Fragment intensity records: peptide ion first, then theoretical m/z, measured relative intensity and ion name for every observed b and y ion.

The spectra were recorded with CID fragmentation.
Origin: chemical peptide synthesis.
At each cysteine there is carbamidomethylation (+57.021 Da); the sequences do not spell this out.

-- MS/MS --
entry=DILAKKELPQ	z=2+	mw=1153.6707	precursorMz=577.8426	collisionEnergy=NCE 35
No.|mass|I(rel)|ion
1|229.12|22|b2
2|244.13|70|y2
3|342.20|23|b3
4|357.21|8|y3
5|371.73|5|y6^2+
6|407.25|10|y7^2+
7|413.24|17|b4
8|456.28|5|b8^2+
9|463.79|98|y8^2+
10|486.26|3|y4
11|504.81|16|b9^2+
12|520.33|61|y9^2+
13|541.33|4|b5
14|614.35|23|y5
15|669.43|13|b6
16|742.45|40|y6
17|798.47|12|b7
18|813.48|52|y7
19|911.56|100|b8
20|926.57|19|y8
21|1008.61|8|b9

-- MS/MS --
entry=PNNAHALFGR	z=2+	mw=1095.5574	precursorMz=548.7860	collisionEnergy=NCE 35
No.|mass|I(rel)|ion
1|175.12|6|y1
2|212.10|12|b2
3|232.14|11|y2
4|282.17|1|y5^2+
5|326.15|16|b3
6|350.70|12|y6^2+
7|379.21|31|y3
8|386.22|5|y7^2+
9|397.18|19|b4
10|433.22|1|b8^2+
11|443.24|26|y8^2+
12|461.73|2|b9^2+
13|492.29|67|y4
14|500.26|57|y9^2+
15|534.24|13|b5
16|563.33|80|y5
17|605.28|16|b6
18|700.39|100|y6
19|718.36|17|b7
20|771.43|45|y7
21|865.43|12|b8
22|885.47|40|y8
23|922.45|3|b9
24|999.51|7|y9

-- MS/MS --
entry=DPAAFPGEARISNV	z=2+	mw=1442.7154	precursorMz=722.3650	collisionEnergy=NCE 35
No.|mass|I(rel)|ion
1|284.12|8|b3
2|355.16|19|b4
3|432.25|1|y4
4|471.75|4|y9^2+
5|502.23|54|b5
6|545.29|7|y10^2+
7|588.35|2|y5
8|599.28|2|b6
9|606.80|2|b12^2+
10|616.33|1|y12^2+
11|656.30|2|b7
12|659.38|5|y6
13|663.83|8|b13^2+
14|664.85|4|y13^2+
15|785.35|3|b8
16|788.43|2|y7
17|845.45|4|y8
18|856.38|2|b9
19|942.50|100|y9
20|1012.48|3|b10
21|1089.57|29|y10
22|1125.57|4|b11
23|1160.61|6|y11
24|1212.60|3|b12

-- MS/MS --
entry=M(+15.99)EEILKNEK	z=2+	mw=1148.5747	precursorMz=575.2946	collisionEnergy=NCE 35
No.|mass|I(rel)|ion
1|276.16|18|y2
2|277.09|55|b2
3|390.20|73|y3
4|406.13|100|b3
5|437.26|36|y7^2+
6|437.72|18|b7^2+
7|501.78|36|y8^2+
8|502.24|45|b8^2+
9|518.29|100|y4
10|519.21|82|b4
11|631.38|100|y5
12|632.30|64|b5
13|744.46|73|y6
14|760.39|9|b6
15|873.50|82|y7
16|874.43|45|b7
17|1002.55|27|y8
18|1003.48|55|b8

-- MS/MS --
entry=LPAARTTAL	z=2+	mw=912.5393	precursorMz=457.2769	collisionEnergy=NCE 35
No.|mass|I(rel)|ion
1|132.10|2|y1
2|203.14|3|y2
3|211.14|5|b2
4|282.18|2|b3
5|304.19|1|y3
6|352.21|3|y7^2+
7|353.22|1|b4
8|356.21|3|b7^2+
9|391.73|47|b8^2+
10|400.73|100|y8^2+
11|509.32|2|b5
12|561.34|2|y5
13|632.37|4|y6
14|703.41|16|y7
15|711.41|5|b7
16|782.45|9|b8
17|800.46|6|y8

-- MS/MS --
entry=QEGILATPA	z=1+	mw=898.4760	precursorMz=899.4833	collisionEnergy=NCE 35
No.|mass|I(rel)|ion
1|428.21|5|b4
2|541.30|6|b5
3|585.36|6|y6
4|612.34|23|b6
5|642.38|3|y7
6|713.38|100|b7
7|810.44|14|b8

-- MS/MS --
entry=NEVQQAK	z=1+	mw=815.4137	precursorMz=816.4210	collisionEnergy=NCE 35
No.|mass|I(rel)|ion
1|244.09|9|b2
2|343.16|34|b3
3|346.21|19|y3
4|471.22|16|b4
5|474.27|33|y4
6|573.34|100|y5
7|599.28|29|b5
8|670.32|69|b6
9|702.38|16|y6

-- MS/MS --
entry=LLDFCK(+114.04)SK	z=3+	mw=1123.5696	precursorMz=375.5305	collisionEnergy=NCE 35
No.|mass|I(rel)|ion
1|147.11|6|y1
2|227.18|24|b2
3|234.14|18|y2
4|318.66|34|y4^2+
5|342.20|6|b3
6|392.19|12|y5^2+
7|446.22|7|b6^2+
8|449.71|100|y6^2+
9|476.28|16|y3
10|489.27|34|b4
11|489.74|61|b7^2+
12|506.25|66|y7^2+
13|636.31|23|y4